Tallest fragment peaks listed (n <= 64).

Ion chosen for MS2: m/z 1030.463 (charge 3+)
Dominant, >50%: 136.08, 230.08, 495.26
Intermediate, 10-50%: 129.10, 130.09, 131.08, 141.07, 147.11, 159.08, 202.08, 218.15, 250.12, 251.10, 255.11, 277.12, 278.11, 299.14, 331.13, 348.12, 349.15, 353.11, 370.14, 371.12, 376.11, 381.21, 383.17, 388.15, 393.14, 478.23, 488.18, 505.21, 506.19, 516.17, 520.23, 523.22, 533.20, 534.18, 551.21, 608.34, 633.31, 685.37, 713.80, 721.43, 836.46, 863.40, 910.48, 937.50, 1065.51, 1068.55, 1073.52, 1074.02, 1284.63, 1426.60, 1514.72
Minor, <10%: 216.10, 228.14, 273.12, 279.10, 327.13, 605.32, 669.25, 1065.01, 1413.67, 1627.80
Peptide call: GTNDYYNDPNGNHLTESQ[Deamidated]MTDLINYAK
P(correct): 95%
Modifications: deamidation on Q18
Calculated mass: 3088.3356 Da
Matched intensity: 80%
Bond coverage: 18 of 26
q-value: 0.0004
Assignments:
| m/z | ion |
|---|---|
| 136.08 | immonium Y |
| 495.26 | y4 |
| 230.08 | int ND |
| 388.15 | b4 |
| 381.21 | y3 |
| 393.14 | int NDY |
| 218.15 | y2 |
| 1074.02 | y19(2+) |
| 721.43 | y6 |
| 608.34 | y5 |
| 370.14 | b4-H2O |
| 278.11 | int YN |
| 937.50 | y8 |
| 147.11 | y1 |
| 1514.72 | y13 |
| 141.07 | b2-H2O |
| 633.31 | int PNGNHL |
| 159.08 | b2 |
| 129.10 | y1-H2O |
| 520.23 | int PNGNH |
| 478.23 | y4-NH3 |
| 131.08 | a2 |
| 299.14 | int YY-CO |
| 551.21 | b5 |
| 523.22 | a5 |
| 255.11 | b3-H2O |
| 1065.51 | y19-NH3(2+) |
| 251.10 | int DY-CO |
| 836.46 | y7 |
| 331.13 | int TND |
| 348.12 | int SQ[Deamidated]M |
| 1068.55 | y9 |
| 371.12 | b4-NH3 |
| 349.15 | int NYA |
| 533.20 | b5-H2O |
| 250.12 | int YN-CO |
| 1284.63 | y11 |
| 202.08 | int ND-CO |
| 534.18 | b5-NH3 |
| 130.09 | y1-NH3 |
| 383.17 | int PNGN |
| 279.10 | int DY |
| 327.13 | int YY |
| 273.12 | b3 |
| 228.14 | int IN |
| 1627.80 | y14 |
| 1065.01 | y19-H2O(2+) |
| 1413.67 | y12 |
| 216.10 | int TN |

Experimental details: Proteins were cut into peptides with trypsin. For these measurements the instrument was Orbitrap Fusion Lumos and fragmentation was done by HCD.